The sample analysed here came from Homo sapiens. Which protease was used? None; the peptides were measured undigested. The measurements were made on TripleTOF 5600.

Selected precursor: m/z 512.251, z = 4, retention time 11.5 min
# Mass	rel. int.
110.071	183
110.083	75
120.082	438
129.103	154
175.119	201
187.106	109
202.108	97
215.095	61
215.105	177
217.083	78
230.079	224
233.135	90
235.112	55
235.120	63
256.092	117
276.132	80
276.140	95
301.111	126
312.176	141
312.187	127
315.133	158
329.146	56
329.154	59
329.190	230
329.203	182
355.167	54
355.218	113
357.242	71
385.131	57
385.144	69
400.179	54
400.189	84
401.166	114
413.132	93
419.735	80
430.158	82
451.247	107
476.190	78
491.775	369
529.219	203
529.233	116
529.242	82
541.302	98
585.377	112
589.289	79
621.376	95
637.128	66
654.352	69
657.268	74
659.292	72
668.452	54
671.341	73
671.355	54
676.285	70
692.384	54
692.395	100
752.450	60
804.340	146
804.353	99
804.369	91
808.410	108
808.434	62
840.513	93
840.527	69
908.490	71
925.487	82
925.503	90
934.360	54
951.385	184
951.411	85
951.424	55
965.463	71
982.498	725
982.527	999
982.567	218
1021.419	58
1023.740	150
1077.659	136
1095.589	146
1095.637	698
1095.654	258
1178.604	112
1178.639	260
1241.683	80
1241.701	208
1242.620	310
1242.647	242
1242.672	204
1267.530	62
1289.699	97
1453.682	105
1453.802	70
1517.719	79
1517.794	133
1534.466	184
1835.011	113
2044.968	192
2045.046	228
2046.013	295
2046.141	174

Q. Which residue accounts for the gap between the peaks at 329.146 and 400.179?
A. Observed 71.033, residue mass 71.037, matched to alanine (A).

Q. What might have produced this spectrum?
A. VDNAEFQM(+15.99)LGSEAAVRHR
How sure: confident

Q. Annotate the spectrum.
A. {"y(1) +R": 175.119, "y(2) +H": 312.176, "y(6)(2+)": 355.218, "y(7)(2+) +E": 419.735, "y(8) +S": 925.503, "y(9) +G": 982.527, "y(10) +L": 1095.589, "y(11) +M(+15.99)": 1242.647, "y(13) +FQ": 1517.794, "b(2) +VD": 215.105, "b(3) +N": 329.146, "b(4) +A": 400.179, "b(5) +E": 529.219, "b(6) +F": 676.285, "b(7) +Q": 804.353, "b(8) +M(+15.99)": 951.385, "y(3)-NH3": 451.247, "y(6)-NH3": 692.395, "y(11)-CH4SO": 1178.639, "y(17)-NH3(2+)": 965.463, "b(8)-NH3": 934.360, "a(2)": 187.106, "internal NAE": 315.133, "internal DNAE": 430.158, "Imm-H": 110.071, "Imm-F": 120.082}

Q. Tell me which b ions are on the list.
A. b2, b3, b4, b5, b6, b7 and b8.

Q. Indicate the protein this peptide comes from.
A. Disintegrin and metalloproteinase domain-containing protein 8 (ADAM8, P78325), residues 208 to 225.

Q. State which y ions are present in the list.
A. y1, y2, y6, y7, y8, y9, y10, y11 and y13.

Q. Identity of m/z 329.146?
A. The signal at m/z 329.146 is annotated b(3): the first 3 residues (VDN), charge 1+.